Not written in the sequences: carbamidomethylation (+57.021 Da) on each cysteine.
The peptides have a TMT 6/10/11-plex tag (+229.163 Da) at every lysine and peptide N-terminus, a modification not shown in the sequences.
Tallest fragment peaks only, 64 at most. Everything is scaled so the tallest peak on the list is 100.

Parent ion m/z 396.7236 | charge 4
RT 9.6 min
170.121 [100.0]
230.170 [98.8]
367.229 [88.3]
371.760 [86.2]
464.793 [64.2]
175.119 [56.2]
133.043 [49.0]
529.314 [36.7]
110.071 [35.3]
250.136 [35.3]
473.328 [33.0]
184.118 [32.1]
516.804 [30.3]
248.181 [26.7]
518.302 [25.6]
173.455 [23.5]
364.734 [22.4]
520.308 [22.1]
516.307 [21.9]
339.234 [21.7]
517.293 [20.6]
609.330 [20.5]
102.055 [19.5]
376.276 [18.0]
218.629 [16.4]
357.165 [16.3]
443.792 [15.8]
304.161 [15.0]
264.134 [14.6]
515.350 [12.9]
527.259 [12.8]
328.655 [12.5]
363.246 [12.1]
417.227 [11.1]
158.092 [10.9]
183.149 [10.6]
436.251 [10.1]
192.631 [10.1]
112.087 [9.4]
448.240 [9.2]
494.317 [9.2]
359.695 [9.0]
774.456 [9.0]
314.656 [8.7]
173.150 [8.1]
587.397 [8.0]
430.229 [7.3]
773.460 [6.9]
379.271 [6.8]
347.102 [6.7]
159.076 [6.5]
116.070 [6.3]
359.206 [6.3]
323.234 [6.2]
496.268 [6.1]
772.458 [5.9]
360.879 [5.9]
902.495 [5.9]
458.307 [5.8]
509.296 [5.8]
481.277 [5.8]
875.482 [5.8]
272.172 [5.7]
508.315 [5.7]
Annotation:
* 175.119 = y1 +R
* 323.234 = y3^2 +IK
* 371.760 = y4^2 +P
* 464.793 = y6^2 +GE
* 529.314 = y7^2 +E
* 609.330 = y8^2 +C
* 367.229 = b1 +H
* 184.118 = b1^2
* 527.259 = b2 +C
* 264.134 = b2^2
* 328.655 = b3^2 +E
* 357.165 = b4^2 +G
* 158.092 = y1-NH3
* 515.350 = y2-NH3
* 363.246 = y4-NH3^2
* 520.308 = y7-H2O^2
* 339.234 = a1
* 347.102 = int CEG
* 102.055 = imm. E
* 110.071 = imm. H
* 112.087 = imm. R-NH3
* 133.043 = imm. C(cam)
* 230.170 = cleaved tag
Proposed peptide: HCEGEPIKR
Est. probability: 0.99
Runners-up: none in contention
Modified residues: only the fixed ones
Elemental formula: C62[13C]8H116N18[15N]2O19S
Monoisotopic mass: 1582.8655 Da
Protein: Transitional endoplasmic reticulum ATPase (VCP, P55072)
Position in protein: 183-191
Neutral mass: 1582.865 Da
Specificity: one end was not made by the enzyme
Order not shown by the fragments: I7-K8

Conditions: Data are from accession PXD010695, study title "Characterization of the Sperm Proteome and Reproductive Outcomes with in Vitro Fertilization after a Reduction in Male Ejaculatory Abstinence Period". The specimen is from Homo sapiens. Conditions of this sample: material: sperm from semen; clinical group: normal. Enzymatic digestion was performed using trypsin. Fragmentation was carried out by HCD, with Orbitrap Fusion as the instrument.